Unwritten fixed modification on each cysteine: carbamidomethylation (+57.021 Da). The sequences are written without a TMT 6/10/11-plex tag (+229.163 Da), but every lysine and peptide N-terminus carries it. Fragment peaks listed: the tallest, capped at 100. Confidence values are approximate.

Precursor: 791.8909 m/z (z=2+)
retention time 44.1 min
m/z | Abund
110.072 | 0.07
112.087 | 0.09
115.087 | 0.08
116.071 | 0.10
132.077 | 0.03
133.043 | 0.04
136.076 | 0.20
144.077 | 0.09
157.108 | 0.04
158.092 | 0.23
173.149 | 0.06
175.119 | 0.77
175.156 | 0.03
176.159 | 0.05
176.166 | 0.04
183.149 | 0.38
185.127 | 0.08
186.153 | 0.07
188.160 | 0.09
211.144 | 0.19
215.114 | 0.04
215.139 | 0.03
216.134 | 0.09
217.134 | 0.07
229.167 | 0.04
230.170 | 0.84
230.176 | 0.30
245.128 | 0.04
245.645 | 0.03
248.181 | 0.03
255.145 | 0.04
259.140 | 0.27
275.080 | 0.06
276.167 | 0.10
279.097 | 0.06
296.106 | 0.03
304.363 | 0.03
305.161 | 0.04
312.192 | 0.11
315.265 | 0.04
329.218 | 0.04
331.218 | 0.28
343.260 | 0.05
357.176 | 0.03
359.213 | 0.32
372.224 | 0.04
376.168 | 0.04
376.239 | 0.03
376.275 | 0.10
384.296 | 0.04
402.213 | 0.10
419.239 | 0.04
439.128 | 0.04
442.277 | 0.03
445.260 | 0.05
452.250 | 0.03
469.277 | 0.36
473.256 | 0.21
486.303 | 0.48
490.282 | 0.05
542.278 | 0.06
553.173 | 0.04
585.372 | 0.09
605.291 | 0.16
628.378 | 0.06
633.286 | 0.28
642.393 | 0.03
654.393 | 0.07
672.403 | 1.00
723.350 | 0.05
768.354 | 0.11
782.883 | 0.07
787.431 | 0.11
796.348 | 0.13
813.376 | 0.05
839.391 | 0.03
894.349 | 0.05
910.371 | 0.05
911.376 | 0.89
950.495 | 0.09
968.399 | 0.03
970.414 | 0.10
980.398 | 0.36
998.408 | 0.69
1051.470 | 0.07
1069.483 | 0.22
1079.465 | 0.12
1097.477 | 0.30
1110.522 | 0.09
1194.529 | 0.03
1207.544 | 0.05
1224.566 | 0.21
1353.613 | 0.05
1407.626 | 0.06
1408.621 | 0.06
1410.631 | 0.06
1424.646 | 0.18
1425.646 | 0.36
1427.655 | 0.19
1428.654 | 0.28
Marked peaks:
| m/z | ion |
|---|---|
| 112.087 | imm. R-NH3 |
| 133.043 | imm. C(cam) |
| 136.076 | imm. Y |
| 157.108 | y(1)-H2O |
| 158.092 | y(1)-NH3 |
| 175.119 | y(1) |
| 183.149 | internal PI-CO |
| 211.144 | internal PI |
| 215.139 | internal IT |
| 230.170 | tag ion |
| 259.140 | y(2)-NH3 |
| 275.080 | internal NC |
| 276.167 | y(2) |
| 279.097 | internal YD |
| 312.192 | internal PIT |
| 331.218 | a(1) |
| 359.213 | b(1) |
| 372.224 | y(3)-NH3 |
| 439.128 | internal CYD |
| 445.260 | a(2) |
| 469.277 | y(4)-NH3 |
| 473.256 | b(2) |
| 486.303 | y(4) |
| 553.173 | internal NCYD |
| 585.372 | y(5) |
| 605.291 | a(3) |
| 633.286 | b(3) |
| 654.393 | y(6)-H2O |
| 672.403 | y(6) |
| 768.354 | a(4) |
| 782.883 | parent-H2O²⁺ |
| 787.431 | y(7) |
| 796.348 | b(4) |
| 894.349 | b(5)-NH3 |
| 911.376 | b(5) |
| 950.495 | y(8) |
| 970.414 | a(6) |
| 980.398 | b(6)-H2O |
| 998.408 | b(6) |
| 1069.483 | a(7) |
| 1079.465 | b(7)-H2O |
| 1097.477 | b(7) |
| 1110.522 | y(9) |
| 1194.529 | b(8) |
| 1207.544 | y(10)-NH3 |
| 1224.566 | y(10) |
Putative IDs:
1) ENCYDSVPITR - firm
Precursor error: +0.8 ppm; Cleavages seen: 10 of 10; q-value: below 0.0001; From protein: Coronin-2A (CORO2A, Q92828); Location: 23-33; Protein's organism: Homo sapiens; Stretches of unproven order: none

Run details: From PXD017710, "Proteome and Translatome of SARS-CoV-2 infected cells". The sample was prepared from Homo sapiens. The protein sample was treated with trypsin for digestion. Peptides were fragmented with HCD and the spectra were recorded on Q Exactive HF.